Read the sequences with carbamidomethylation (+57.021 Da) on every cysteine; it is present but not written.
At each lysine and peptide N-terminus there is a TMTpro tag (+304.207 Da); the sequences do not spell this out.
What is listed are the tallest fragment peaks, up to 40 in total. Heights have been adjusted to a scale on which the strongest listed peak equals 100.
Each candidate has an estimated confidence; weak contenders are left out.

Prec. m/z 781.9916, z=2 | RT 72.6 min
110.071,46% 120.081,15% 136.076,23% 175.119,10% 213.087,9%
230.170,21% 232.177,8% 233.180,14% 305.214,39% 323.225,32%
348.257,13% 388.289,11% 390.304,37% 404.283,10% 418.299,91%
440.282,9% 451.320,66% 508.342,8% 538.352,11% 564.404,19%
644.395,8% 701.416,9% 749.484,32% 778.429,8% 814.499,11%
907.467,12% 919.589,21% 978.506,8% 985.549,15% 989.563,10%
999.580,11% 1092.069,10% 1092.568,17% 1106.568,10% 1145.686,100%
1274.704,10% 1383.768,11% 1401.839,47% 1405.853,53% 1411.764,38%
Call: LPEGIGQLK, probability 0.99
Modified residues: only the fixed ones
Mass error: -0.1 ppm
Order not fixed by the main ion series: P2-E3, G6-Q7
Explained peaks: 305.214: whole tag | 390.304: a1 | 418.299: b1 | 451.320: y1 | 564.404: y2 | 644.395: b3 | 701.416: b4 | 749.484: y4 | 814.499: b5 | 919.589: y6 | 999.580: b7 | 1145.686: y8

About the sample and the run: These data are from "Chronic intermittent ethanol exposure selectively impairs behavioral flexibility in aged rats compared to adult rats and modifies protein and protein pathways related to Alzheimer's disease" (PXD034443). Species of origin: Rattus norvegicus. Recorded for this sample: material: hippocampus; time: aged (70 weeks old at start); tmt mix: ethanol gavage and water gavage rats; fraction: 10. Cleaved with trypsin. Data acquired on Q Exactive HF.